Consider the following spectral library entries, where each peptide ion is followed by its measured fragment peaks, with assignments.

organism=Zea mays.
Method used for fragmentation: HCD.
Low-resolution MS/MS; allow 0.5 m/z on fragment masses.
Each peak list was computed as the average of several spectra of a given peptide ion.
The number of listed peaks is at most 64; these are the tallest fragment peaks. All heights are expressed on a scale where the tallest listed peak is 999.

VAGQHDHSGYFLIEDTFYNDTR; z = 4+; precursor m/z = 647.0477
120.2 223 Imm-F
130.1 279
136.1 664 Imm-Y
147.0 177
157.1 471 y1-H2O+
159.1 163
169.1 192
175.1 272 y1+
185.1 384
187.1 174
197.1 271
199.3 156
201.2 190
215.2 192
227.1 202
234.1 275
235.1 204
262.2 161
276.2 494 y2+
288.2 381
319.2 210
326.2 253
331.3 249
418.3 160
425.3 196
505.4 314 y4+
513.0 368
526.7 443 b10++
527.4 186
531.5 153
538.5 204
586.3 365
597.5 382
600.5 999 b11++
601.4 180
607.4 160
637.6 178 y10++
643.4 155
657.0 688 b12++
658.2 165
668.3 750 y5+
669.4 245 y5+ isotope
733.5 227
755.5 387
756.6 215
763.6 161
781.6 154
807.2 179
811.6 168
815.4 347 y6+
835.5 163 b15++
838.8 329
839.6 195
862.5 252
878.5 237
881.3 209
920.5 250
977.6 473
979.5 193
997.6 214
1031.5 417 y8+
1052.6 159 b10+
1108.6 443
1199.6 174 b11+
Confidence: almost certain

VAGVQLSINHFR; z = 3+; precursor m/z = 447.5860
171.1 203 b2+
173.2 74
175.2 174 y1+
200.2 47 a3+
218.2 88
267.2 75
285.2 217
339.3 24
351.3 35
424.3 65
442.3 73
459.3 179 y3+
479.4 116
499.1 395 y8-H2O++
556.4 97 y4-NH3+
564.5 32
573.4 362 y4+
574.4 74 y4+ isotope
634.4 59
676.5 24
686.5 258 y5+
755.5 33 y6-H2O+
773.5 999 y6+
774.5 258 y6+ isotope
868.6 29 y7-H2O+
869.6 68 y7-NH3+
870.6 23 y7-NH3+ isotope
886.6 617 y7+
887.6 174 y7+ isotope
996.6 31 y8-H2O+
997.6 144 y8-NH3+
1014.6 253 y8+
Confidence: almost certain